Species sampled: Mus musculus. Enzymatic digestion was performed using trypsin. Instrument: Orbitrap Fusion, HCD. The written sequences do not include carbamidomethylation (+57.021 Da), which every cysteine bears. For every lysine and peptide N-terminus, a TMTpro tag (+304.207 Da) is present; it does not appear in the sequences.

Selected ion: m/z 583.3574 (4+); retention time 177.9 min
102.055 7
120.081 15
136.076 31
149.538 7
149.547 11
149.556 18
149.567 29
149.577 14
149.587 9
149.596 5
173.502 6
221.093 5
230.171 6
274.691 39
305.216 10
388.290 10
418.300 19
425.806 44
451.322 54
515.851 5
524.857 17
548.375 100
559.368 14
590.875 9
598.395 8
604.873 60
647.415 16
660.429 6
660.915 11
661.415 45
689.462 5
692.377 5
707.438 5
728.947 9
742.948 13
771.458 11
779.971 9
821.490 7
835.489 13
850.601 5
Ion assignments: y(1)+ +K (451.322) | y(2)+ +P (548.375) | y(2)++ (274.691) | b(1)+ +L (418.300) | b(2)+ +K (850.601) | b(2)++ (425.806) | b(4)++ +PT (524.857) | b(5)++ +C (604.873) | b(6)++ +L (661.415) | b(7)++ +Y (742.948) | b(8)++ +G (771.458) | b(9)++ +Q (835.489) | b(4)-H2O++ (515.851) | int. YG (221.093) | imm. Y (136.076) | cleaved tag (305.216)
Best hit: LKPTCLYGQLPK, probability 0.99
Formula: C89[13C]21H183N19[15N]6O26S; Calculated monoisotopic mass: 2329.4013 Da; Error: -0.4 ppm; Share of listed intensity explained: 66%; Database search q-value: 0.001; Neutral mass: 2329.400 Da; Specificity: one end was not made by the enzyme